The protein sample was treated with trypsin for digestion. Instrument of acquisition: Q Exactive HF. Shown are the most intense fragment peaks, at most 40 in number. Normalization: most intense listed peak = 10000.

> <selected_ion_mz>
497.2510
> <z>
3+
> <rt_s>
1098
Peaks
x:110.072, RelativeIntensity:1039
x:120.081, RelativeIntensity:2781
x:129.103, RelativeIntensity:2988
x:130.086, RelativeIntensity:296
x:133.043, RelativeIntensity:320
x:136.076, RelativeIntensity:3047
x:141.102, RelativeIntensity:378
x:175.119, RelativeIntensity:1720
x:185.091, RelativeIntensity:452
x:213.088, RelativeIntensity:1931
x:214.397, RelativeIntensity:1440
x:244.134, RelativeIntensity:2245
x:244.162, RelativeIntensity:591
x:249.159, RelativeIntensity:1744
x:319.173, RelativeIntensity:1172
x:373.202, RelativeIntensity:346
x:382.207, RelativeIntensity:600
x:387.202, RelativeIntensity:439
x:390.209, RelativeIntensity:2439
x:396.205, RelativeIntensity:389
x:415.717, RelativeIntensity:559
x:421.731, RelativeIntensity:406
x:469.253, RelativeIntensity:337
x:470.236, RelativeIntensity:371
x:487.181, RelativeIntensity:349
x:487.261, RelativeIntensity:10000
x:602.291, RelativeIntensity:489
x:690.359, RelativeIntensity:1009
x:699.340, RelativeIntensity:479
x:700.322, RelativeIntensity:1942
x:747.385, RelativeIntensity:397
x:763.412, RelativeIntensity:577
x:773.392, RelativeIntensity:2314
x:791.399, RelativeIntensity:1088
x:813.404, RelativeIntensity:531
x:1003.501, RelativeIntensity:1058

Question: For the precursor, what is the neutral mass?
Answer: 1488.731 Da, i.e. (m/z − 1.00728) × 3.

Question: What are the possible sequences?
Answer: FKREETPDPAGSR (confidence 99%)

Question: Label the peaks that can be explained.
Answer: 487.261 -> y5 | 120.081 -> imm F | 390.209 -> y4 | 773.392 -> b6-H2O | 244.134 -> y5 2+ | 213.088 -> int. PD | 175.119 -> y1 | 319.173 -> y3 | 791.399 -> b6 | 690.359 -> b5 | 763.412 -> a6 | 602.291 -> y6 | 699.340 -> y7 | 185.091 -> int. PD-CO | 387.202 -> b6-H2O 2+ | 396.205 -> b6 2+ | 470.236 -> y5-NH3 | 469.253 -> y5-H2O

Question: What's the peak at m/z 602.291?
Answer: The ion y6 accounts for m/z 602.291: the last 6 residues (DPAGSR), charge 1+.

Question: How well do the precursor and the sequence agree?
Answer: m/z calculated: 497.2513. Resulting error: -0.6 ppm.